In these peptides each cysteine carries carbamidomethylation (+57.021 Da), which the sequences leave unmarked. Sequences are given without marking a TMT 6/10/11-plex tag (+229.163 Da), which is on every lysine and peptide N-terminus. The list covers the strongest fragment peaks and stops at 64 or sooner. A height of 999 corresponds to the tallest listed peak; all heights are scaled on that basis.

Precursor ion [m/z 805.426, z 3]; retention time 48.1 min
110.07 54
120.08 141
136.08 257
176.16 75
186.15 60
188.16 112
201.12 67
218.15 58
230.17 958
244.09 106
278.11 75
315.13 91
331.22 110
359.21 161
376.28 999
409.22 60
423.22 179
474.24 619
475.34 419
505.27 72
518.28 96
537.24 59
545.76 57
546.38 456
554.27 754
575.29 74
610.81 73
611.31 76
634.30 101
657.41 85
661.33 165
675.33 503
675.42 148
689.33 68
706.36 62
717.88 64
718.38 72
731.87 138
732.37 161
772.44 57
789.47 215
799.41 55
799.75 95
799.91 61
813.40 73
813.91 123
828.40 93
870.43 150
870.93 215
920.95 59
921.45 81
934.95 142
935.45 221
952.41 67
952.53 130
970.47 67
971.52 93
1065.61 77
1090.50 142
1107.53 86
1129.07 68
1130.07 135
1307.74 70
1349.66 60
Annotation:
* 120.08 = imm. F
* 136.08 = imm. Y
* 230.17 = tag ion
* 244.09 = internal NE
* 278.11 = internal YN
* 315.13 = internal NEA
* 331.22 = a(1)
* 359.21 = b(1)
* 376.28 = y(1)
* 423.22 = b(5)²⁺
* 474.24 = b(2)
* 475.34 = y(2)
* 545.76 = b(7)-NH3²⁺
* 546.38 = y(3)
* 554.27 = b(7)²⁺
* 575.29 = b(3)
* 610.81 = b(8)²⁺
* 611.31 = b(8)²⁺ iso1
* 657.41 = y(4)-H2O
* 661.33 = a(4)
* 675.33 = b(9)²⁺
* 675.42 = y(4)
* 689.33 = b(4)
* 731.87 = b(10)²⁺
* 732.37 = b(10)²⁺ iso1
* 772.44 = y(5)-NH3
* 789.47 = y(5)
* 799.75 = p-NH3³⁺
* 813.40 = b(11)²⁺
* 813.91 = b(11)²⁺ iso1
* 828.40 = b(5)-NH3
* 870.43 = b(12)²⁺
* 870.93 = b(12)²⁺ iso1
* 934.95 = b(13)²⁺
* 935.45 = b(13)²⁺ iso1
* 952.53 = y(6)
* 970.47 = b(14)²⁺
* 1065.61 = y(7)
* 1090.50 = b(7)-NH3
* 1107.53 = b(7)
* 1307.74 = y(9)
* 1349.66 = b(9)
Top candidate: EDTNRFDLELYNEAVK (0.99)
Formula: C101[13C]8H170N24[15N]2O35
Explained intensity: 85%
Cleavages seen: 14 of 15
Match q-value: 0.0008
Measured neutral mass: 2413.256 Da
Order not shown by the fragments: F6-D7

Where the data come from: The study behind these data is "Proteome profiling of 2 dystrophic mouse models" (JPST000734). This sample is of Mus musculus origin. Sample details: strain: C57BL/6 background; material: tibialis anterior muscle; health: mixed: healthy and Duchenne muscular dystrophy models; time: 80 weeks of age; multiplexed genotypes: wild type, mdx, mdx52 (3 mice each); fraction: IEF fraction 25. Digestion protease: trypsin. The instrument in this experiment was Q Exactive; ions were fragmented by HCD.